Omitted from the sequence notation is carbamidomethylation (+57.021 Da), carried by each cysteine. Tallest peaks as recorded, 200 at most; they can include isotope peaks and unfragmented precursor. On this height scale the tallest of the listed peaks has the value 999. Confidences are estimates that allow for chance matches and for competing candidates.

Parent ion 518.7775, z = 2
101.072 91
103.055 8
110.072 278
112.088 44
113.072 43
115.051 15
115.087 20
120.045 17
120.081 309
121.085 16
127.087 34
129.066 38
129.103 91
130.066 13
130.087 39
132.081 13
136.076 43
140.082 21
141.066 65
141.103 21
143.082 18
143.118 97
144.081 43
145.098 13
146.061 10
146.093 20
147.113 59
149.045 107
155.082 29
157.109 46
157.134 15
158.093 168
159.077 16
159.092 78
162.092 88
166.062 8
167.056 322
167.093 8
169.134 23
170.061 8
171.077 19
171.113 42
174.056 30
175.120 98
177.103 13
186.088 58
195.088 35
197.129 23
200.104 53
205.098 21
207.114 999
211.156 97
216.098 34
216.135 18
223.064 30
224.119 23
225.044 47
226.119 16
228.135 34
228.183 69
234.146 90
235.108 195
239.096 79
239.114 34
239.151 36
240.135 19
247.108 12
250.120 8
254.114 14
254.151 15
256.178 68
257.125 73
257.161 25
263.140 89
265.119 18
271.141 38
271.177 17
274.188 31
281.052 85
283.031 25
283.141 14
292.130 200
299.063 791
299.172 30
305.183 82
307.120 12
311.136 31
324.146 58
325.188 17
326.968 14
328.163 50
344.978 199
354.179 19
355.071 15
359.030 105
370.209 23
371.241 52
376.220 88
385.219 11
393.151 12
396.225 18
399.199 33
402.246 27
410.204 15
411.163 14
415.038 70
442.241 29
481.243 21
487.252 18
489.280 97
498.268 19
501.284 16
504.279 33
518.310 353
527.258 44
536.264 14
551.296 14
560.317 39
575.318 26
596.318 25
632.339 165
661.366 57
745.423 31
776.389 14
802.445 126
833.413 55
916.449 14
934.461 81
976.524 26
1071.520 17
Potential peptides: {"SFGLGAQAASK": 0.99}
Modifications: none | Chemical formula: C45H73N13O15 | Theoretical neutral mass: 1035.5349 Da | Intensity explained: 35% | Backbone bonds with an ion: 9 of 10 | From protein: Collagen alpha-3(VI) chain (COL6A3, A0A5F5PTP6) | Position in protein: 482-492 | Residues whose order the peaks leave open: S1-F2
Peaks accounted for:
- 207.114: a(2)
- 120.081: imm. F
- 292.130: b(3)
- 235.108: b(2)
- 632.339: y(7)
- 802.445: y(9)
- 101.072: imm. Q
- 129.103: y(1)-H2O
- 234.146: y(2)
- 376.220: y(4)
- 305.183: y(3)
- 257.125: internal GAQ
- 147.113: y(1)
- 328.163: internal GAQA
- 130.087: y(1)-NH3
- 271.141: internal AQA
- 228.135: internal GLG
- 504.279: y(5)
- 745.423: y(8)
- 299.172: internal GLGA
- 575.318: y(6)
- 370.209: internal LGAQ
- 487.252: y(5)-NH3
- 216.135: y(2)-H2O
- 121.085: imm. F 13C

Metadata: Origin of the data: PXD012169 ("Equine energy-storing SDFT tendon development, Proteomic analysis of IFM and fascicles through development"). The sample comes from Equus caballus. Recorded for this sample: material: superficial digital flexor tendon interfascicular matrix. Enzyme: trypsin. The measurements were made on Q Exactive.